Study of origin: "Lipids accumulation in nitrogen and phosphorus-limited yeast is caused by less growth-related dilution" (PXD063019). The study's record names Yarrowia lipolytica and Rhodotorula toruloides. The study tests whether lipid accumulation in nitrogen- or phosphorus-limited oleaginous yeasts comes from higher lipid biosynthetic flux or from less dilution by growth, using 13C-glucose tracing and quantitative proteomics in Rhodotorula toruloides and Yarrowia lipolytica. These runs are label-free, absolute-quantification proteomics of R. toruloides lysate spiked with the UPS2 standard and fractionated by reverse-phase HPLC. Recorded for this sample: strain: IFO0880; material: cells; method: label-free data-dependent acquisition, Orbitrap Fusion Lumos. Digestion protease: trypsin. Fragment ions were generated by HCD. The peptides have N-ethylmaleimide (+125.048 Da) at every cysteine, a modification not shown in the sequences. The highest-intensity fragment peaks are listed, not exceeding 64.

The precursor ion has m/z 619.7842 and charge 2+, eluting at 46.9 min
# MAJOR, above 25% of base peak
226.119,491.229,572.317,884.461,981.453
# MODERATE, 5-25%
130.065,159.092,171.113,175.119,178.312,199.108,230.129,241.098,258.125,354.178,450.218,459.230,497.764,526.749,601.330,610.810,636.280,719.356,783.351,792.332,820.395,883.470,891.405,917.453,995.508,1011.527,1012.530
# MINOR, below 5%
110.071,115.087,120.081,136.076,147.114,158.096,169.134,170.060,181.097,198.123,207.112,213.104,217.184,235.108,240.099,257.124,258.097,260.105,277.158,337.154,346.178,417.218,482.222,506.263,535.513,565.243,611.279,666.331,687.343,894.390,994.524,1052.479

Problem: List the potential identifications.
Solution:
  WAPTFADQM[Oxidation]R | 99%

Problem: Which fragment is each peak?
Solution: y(1) (175.119), y(3) (450.218), y(4) (565.243), y(5) (636.280), y(6) (783.351), y(8) (981.453), y(8)^2 (491.229), y(9) (1052.479), y(9)^2 (526.749), b(2) (258.125), y(1)-NH3 (158.096), y(6)-CH4SO (719.356), y(7)-CH4SO (820.395), y(8)-CH4SO (917.453), y(8)-CH4SO^2 (459.230), y(8)-H2O^2 (482.222), a(2) (230.129), prec-NH3^2 (611.279), internal-PTF (346.178), internal-APTF (417.218), imm. F (120.081), imm. W (159.092)

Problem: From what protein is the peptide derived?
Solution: Uncharacterized protein (FGENESH: predicted gene_10.91, A0A0K3CKD2, Rhodotorula toruloides), residues 293 to 302.

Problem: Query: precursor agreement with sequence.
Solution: The calculated m/z comes out at 619.7848, for an error of -0.9 ppm.

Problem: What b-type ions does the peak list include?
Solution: b2.